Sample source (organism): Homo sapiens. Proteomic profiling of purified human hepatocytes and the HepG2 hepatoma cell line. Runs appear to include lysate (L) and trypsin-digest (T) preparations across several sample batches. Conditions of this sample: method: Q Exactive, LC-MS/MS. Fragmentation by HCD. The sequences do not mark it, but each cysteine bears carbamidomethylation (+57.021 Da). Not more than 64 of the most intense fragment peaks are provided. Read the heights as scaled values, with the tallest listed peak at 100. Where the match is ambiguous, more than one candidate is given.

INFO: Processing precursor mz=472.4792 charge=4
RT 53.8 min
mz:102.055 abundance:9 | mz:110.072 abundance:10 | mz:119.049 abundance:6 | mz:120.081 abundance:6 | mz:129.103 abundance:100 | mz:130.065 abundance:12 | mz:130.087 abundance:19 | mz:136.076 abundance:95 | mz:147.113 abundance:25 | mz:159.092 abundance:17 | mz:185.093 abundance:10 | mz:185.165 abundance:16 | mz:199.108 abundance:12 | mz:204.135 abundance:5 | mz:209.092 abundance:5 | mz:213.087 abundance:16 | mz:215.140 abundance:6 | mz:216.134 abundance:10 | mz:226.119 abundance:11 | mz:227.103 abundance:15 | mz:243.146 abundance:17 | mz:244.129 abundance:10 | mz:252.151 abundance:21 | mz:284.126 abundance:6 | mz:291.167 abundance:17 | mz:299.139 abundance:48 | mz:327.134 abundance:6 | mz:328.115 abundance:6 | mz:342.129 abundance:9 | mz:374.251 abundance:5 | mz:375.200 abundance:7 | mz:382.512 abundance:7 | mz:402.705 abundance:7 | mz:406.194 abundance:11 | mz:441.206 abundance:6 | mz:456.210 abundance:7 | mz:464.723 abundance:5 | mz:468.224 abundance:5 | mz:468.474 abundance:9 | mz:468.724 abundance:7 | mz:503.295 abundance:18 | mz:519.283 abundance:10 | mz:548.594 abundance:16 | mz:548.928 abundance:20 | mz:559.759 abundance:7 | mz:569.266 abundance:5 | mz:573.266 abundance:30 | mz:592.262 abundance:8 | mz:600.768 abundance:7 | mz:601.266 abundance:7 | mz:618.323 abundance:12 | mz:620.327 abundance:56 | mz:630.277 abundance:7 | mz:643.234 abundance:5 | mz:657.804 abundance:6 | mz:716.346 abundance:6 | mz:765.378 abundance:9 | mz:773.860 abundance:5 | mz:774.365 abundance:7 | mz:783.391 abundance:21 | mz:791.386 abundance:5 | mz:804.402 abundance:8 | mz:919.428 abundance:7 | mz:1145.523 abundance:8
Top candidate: KDPDASKPEDWDERAK
Reliability: 0.99
Not ruled out: none
Modified residues: none | Chemical formula: C80H123N23O30 | Monoisotopic mass: 1885.8806 Da | Backbone bonds with an ion: 10 of 15 | Protein's organism: Homo sapiens
Annotated peaks:
129.103 y1-H2O
573.266 y9++
147.113 y1
252.151 y4++
548.928 y14+++ 13C
130.087 y1-NH3
503.295 y4
243.146 y4-H2O++
159.092 imm. W
548.594 y14+++
227.103 b2-NH3
618.323 y5
226.119 b2-H2O
216.134 a2
244.129 b2
342.129 internal PED
468.474 prec-NH3++++ 13C
102.055 imm. E
804.402 y6
1145.523 y9
382.512 y9+++
919.428 y7
774.365 y13++ 13C
468.724 prec-NH3++++ 13C2
456.210 b4
402.705 y6++
284.126 internal PDA
716.346 y12++
328.115 internal DPD
374.251 y3
773.860 y13++
468.224 prec-NH3++++
643.234 internal PEDWD